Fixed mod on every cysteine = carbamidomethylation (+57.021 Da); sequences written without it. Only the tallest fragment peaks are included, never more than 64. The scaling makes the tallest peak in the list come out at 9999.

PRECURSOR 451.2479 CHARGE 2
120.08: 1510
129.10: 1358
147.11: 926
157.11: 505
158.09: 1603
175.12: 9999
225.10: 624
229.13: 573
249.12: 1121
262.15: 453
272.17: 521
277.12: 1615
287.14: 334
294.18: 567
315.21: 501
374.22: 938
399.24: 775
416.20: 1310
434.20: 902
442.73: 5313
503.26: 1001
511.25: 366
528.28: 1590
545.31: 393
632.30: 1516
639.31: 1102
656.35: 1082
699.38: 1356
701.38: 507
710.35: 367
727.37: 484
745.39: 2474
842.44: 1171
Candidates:
1. RLEEQAR (99%)
Theoretical neutral mass: 900.4777 Da | Error: +3.9 ppm | Explained intensity: 69% | Cleavages seen: 6 of 6 | From protein: NAD-dependent malic enzyme 1, mitochondrial (NAD-ME1, Q9SIU0) | Location: 95-101 | Organism: Arabidopsis thaliana | Neutral mass: 900.481 Da | Stretches of unproven order: none
Fragment ions: y1-18 (157.11), y1-17 (158.09), y1 (175.12), y2-17 (229.13), y3 (374.22), b3 (399.24), precursor-17^2 (442.73), y4 (503.26), b4-17 (511.25), b4 (528.28), y5 (632.30), b5-17 (639.31), b5 (656.35), a6 (699.38), b6-17 (710.35), b6 (727.37), y6 (745.39)

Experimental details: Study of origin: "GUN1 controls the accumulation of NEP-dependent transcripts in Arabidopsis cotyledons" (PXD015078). Taxon: Arabidopsis thaliana. Experimental condition: strain: Col-0; genotype: wild type; material: seedlings (cotyledons); treatment: lincomycin; time: 6 days after sowing; extract: soluble protein fraction. Enzymatic digestion was performed using trypsin. Note that the instrument was Q Exactive.